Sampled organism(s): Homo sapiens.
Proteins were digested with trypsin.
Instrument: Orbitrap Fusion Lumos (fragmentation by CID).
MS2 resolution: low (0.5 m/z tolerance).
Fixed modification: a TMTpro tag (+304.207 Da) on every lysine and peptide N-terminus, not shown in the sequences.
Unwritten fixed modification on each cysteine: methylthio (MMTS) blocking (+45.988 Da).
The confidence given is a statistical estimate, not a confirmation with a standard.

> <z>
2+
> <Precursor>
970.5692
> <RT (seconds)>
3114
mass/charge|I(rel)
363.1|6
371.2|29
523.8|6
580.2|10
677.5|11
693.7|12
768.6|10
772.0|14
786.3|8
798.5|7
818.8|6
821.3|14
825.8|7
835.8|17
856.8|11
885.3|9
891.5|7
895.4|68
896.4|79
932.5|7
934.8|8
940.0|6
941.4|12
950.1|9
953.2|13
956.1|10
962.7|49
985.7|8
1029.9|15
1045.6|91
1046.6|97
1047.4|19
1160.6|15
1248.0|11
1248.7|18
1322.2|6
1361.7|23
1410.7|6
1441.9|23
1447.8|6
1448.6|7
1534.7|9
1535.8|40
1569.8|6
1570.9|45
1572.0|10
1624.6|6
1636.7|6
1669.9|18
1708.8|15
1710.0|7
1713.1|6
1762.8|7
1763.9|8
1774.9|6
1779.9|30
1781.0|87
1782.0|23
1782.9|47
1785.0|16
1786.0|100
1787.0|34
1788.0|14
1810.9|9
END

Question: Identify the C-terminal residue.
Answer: The residue is arginine (R).

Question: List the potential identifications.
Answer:
#1 TSSISDLKEVPR [99%]

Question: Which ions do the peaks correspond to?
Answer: 371.2 [y3] | 932.5 [y5] | 1045.6 [y6] | 1160.6 [y7] | 1447.8 [y10] | 1534.7 [y11] | 580.2 [b3] | 895.4 [b6] | 1569.8 [b9]